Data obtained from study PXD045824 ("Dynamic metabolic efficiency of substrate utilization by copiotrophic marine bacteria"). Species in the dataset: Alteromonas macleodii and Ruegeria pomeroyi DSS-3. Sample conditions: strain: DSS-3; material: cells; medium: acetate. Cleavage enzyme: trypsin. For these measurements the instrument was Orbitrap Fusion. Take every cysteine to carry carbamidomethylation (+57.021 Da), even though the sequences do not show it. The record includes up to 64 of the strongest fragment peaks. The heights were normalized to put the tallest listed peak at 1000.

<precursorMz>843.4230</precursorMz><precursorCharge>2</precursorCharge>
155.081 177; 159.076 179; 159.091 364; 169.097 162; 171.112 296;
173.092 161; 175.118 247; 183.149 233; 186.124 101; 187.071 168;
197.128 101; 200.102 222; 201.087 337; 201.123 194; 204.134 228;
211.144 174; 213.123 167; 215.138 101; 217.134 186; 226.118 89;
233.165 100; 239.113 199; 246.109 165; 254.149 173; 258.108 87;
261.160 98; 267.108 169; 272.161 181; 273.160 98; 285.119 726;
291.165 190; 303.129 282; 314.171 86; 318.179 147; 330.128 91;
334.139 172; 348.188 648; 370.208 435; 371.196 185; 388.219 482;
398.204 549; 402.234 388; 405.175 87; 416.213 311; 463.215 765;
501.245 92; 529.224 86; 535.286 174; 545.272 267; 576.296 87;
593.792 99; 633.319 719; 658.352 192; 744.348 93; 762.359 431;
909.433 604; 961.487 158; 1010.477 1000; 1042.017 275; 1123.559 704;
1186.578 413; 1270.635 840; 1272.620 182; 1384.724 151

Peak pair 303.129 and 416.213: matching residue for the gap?
Between the peaks lies a gap of 113.084, matching leucine or isoleucine (L/I), for which the residue mass is 113.084.

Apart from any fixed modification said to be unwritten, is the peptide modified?
No, none to report.

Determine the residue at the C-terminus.
Lysine, i.e. K.

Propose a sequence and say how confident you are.
SGTGLFLTFEGIDGSGK (confidence 99%)

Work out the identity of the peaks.
204.134: y2+; 291.165: y3+; 348.188: y4+; 463.215: y5+; 576.296: y6+; 633.319: y7+; 762.359: y8+; 909.433: y9+; 1010.477: y10+; 1123.559: y11+; 1270.635: y12+; 246.109: b3+; 303.129: b4+; 416.213: b5+; 186.124: y2-H2O+; 273.160: y3-H2O+; 744.348: y8-H2O+; 285.119: b4-H2O+; 398.204: b5-H2O+; 545.272: b6-H2O+; 658.352: b7-H2O+; 388.219: a5+; 159.076: GT internal; 171.112: GL internal; 187.071: EG internal; 197.128: LT-H2O internal; 215.138: LT internal; 233.165: LF-CO internal; 254.149: TGL-H2O internal; 261.160: LF internal; 272.161: TGL internal; 318.179: GLF internal; 334.139: FEG internal

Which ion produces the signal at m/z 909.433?
The ion observed at m/z 909.433 is y9+. It represents the last 9 residues (FEGIDGSGK), charge 1+.